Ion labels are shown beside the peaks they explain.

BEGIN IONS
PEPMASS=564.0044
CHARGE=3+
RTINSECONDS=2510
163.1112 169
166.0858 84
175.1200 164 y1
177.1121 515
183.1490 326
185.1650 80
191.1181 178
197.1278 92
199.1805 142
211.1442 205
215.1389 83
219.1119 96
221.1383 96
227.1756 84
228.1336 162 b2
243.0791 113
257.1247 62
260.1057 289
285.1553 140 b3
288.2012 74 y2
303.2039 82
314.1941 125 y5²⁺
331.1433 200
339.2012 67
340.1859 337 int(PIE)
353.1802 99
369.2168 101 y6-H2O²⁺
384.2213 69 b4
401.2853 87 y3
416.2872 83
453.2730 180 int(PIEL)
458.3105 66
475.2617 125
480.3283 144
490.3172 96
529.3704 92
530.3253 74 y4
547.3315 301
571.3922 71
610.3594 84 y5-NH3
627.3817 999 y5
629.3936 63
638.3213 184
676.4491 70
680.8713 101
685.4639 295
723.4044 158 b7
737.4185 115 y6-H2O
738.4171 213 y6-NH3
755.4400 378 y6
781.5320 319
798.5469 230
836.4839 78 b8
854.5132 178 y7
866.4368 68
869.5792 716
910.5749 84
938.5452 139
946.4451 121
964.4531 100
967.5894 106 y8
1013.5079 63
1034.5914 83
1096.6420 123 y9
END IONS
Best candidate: INGVPIELVQPEILR (99%)
Share of listed intensity explained: 37%
Measured neutral mass: 1688.991 Da
Apparently also in the isolation window: AFEPILLLGR (2+), giving b2 = 219.1119, y4 = 458.3105, y5 = 571.3922, y7 = 781.5320, y8 = 910.5749

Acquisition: The material is from Nicotiana benthamiana. Recorded for this sample: material: leaf; treatment: biotin labelling; extract: streptavidin enrichment of biotinylated proteins. Enzymatic digestion was performed using trypsin. Mass spectrometer: Q Exactive. Fragmentation method: HCD.